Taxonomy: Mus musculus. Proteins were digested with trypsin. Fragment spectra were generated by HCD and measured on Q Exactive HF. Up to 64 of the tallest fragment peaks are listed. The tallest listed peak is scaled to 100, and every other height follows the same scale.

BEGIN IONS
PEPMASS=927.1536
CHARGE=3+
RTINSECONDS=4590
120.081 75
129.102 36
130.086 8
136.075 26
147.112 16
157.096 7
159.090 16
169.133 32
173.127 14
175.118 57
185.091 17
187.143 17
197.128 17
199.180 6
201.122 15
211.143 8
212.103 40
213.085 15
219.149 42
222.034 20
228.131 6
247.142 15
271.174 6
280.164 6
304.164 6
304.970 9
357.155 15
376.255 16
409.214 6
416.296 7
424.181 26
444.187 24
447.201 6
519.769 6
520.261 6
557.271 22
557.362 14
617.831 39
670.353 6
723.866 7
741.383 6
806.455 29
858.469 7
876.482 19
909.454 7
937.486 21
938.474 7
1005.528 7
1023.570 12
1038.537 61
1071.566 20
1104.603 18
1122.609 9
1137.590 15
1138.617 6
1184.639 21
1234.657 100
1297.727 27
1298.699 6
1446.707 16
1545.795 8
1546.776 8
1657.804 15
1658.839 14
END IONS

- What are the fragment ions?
  120.08: immonium F, 169.13: VP-CO internal, 173.13: TV-CO internal, 175.12: y1, 185.09: PD-CO internal, 197.13: VP internal, 201.12: TV internal, 212.10: PN internal, 213.09: PD internal, 219.15: a2, 247.14: b2, 304.16: b3, 409.21: VAHT internal, 416.30: y3, 424.18: PNPD internal, 519.77: y8++, 617.83: y10++, 723.87: y12++, 806.46: y6, 937.49: y7, 1005.53: b10-H2O, 1023.57: b10, 1038.54: y8, 1104.60: b11-H2O, 1122.61: b11, 1137.59: y9, 1234.66: y10, 1446.71: y12, 1545.80: b15, 1657.80: y14

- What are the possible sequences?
  VFGPTIVAHTVPNPDPVTMFQDIKR, very strong

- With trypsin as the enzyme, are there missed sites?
  The sequence shows 1: after K24.

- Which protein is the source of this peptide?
  Rac GTPase-activating protein 1 (Racgap1, Q9WVM1), residues 500 to 524.

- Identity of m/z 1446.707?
  m/z 1446.707 is identified as y12, representing the last 12 residues (PDPVTMFQDIKR), charge 1+.

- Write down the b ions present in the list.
  b2, b3, b10, b11 and b15.